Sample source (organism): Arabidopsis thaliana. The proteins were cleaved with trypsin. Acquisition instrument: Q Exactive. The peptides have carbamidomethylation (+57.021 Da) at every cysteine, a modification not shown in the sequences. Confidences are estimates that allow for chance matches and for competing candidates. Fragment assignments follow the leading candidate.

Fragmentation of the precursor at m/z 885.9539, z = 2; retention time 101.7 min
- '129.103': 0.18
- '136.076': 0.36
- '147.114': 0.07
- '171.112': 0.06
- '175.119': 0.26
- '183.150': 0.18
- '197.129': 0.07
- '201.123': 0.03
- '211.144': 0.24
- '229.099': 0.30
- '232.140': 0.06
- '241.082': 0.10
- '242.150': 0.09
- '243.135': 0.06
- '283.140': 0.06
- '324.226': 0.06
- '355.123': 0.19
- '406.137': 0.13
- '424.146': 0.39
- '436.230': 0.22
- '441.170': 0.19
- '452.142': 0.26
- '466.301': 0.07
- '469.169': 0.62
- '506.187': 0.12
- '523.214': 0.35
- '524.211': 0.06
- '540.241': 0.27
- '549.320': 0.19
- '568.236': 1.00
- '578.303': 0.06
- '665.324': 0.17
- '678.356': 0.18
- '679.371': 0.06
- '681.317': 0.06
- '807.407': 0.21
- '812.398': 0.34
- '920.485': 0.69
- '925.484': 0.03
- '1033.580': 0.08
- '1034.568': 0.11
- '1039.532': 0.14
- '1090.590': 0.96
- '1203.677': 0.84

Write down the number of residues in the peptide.
The peptide has 16 residues.

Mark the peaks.
y1+ +R 175.119, y2+ +G 232.140, y4+ +GF 436.230, y5+ +L 549.320, y6+ +E 678.356, y7+ +E 807.407, y8+ +L 920.485, y9+ +I 1033.580, y10+ +G 1090.590, y11+ +L 1203.677, b2+ +(pyro)-QE 241.082, b3+ +N 355.123, b4+ +N 469.169, b5+ +V 568.236, b6+ +L 681.317, b4-NH3+ 452.142, a4+ 441.170, a5+ 540.241, internal LG 171.112, internal LE 243.135

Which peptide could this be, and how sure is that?
(pyro)-QENNVLGILEELGFGR - very strong

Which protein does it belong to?
Uncharacterized protein F4M15.4 (F4M15.4, Q9C6T6), residues 389 to 404 (other genes whose proteins hold it: 4).